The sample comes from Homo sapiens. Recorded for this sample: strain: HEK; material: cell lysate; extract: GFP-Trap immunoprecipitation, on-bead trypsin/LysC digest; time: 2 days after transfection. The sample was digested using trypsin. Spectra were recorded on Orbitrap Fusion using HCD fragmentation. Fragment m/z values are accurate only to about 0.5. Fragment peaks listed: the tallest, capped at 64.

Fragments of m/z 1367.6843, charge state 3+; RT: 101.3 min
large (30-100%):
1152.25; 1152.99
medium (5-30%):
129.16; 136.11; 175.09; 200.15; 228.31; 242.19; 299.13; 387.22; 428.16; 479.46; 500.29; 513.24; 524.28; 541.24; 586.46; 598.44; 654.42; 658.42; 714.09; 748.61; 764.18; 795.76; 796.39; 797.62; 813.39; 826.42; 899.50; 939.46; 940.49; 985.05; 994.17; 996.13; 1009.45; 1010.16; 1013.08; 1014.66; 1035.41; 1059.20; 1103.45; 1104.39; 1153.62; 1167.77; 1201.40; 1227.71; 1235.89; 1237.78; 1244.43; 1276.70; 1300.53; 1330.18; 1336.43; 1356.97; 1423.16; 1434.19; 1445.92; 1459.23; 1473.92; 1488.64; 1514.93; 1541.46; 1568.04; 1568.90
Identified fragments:
- y21++, 1152.25
- b23++, 1152.99
- b5-NH3+, 524.28
- b5+, 541.24
- b4+, 428.16
- y16++, 899.50
- b9+, 939.46
- y24++, 1300.53
- b10-NH3+, 1009.45
- y20++, 1103.45
- y5+, 598.44
- b6+, 654.42
- b8+, 826.42
- y1+, 175.09
- a5+, 513.24
Possible sequences: {"EALNIIGDISTSTVSTPVPPPVDDTWLQSASSHSPTPQR": 0.90}
Elemental formula: C178H282N48O63; Matched intensity: 32%; Bond coverage: 11 of 38; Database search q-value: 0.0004; Protein match: Dynamin-2 (DNM2, P50570); Position in protein: 731-769; Organism: Homo sapiens; Neutral mass: 4100.031 Da; Residues whose order the peaks leave open: E1-N4, G7-D8, S10-S15, T16-V18, P20-D23, D24-S34, P35-Q38